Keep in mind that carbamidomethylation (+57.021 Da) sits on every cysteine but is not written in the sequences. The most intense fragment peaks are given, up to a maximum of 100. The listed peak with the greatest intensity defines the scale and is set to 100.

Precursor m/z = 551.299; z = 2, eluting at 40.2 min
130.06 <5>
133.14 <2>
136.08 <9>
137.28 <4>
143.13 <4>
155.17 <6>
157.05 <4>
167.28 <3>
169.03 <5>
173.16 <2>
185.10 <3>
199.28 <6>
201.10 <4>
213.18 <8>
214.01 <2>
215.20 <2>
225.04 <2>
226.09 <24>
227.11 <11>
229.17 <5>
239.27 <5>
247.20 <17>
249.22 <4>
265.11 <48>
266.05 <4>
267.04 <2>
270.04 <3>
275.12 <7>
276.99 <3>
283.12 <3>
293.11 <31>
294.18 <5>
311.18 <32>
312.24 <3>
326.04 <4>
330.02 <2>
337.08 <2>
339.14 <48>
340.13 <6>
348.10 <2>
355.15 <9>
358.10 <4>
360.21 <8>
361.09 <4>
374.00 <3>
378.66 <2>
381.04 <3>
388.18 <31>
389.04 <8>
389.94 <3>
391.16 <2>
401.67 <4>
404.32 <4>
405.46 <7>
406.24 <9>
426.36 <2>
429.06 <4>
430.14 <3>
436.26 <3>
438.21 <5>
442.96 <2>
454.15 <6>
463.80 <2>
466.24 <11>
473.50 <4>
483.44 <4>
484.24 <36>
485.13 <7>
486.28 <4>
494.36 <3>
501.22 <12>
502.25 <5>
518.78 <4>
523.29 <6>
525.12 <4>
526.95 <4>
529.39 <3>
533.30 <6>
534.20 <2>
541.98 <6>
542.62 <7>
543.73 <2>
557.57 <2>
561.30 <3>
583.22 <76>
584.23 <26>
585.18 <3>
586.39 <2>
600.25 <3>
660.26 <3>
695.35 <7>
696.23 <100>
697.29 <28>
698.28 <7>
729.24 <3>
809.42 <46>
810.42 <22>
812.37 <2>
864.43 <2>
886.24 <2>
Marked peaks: 155.17 [y1], 226.09 [y2], 355.15 [y3], 484.24 [y4], 583.22 [y5], 696.23 [y6], 809.42 [y7], 293.11 [b2], 406.24 [b3], 466.24 [y4-H2O], 275.12 [b2-H2O], 388.18 [b3-H2O], 501.22 [b4-H2O], 600.25 [b5-H2O], 265.11 [a2], 136.08 [Imm-Y], 389.04 [b3-H2O+i], 485.13 [y4+i], 502.25 [b4-H2O+i], 584.23 [y5+i], 697.29 [y6+i], 810.42 [y7+i]
Possible peptides: {"EYILVEEAK[Label:13C(6)15N(2)]": "secure, 99%"}
Calculated mass: 1100.5845 Da
Matched intensity: 59%
Bonds covered: 7 of 8
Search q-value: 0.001
Residues whose order the peaks leave open: E1-Y2

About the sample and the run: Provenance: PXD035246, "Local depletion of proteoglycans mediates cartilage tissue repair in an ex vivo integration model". The sample originates from Sus scrofa domesticus. The sample: material: articular cartilage explant; medium: SILAC DMEM with 10% dialyzed FBS, heavy arginine and lysine. Cleavage enzyme: trypsin. Spectra from Orbitrap Fusion Lumos, fragmentation method HCD. Fragment masses are of low resolution, good to about 0.5 m/z.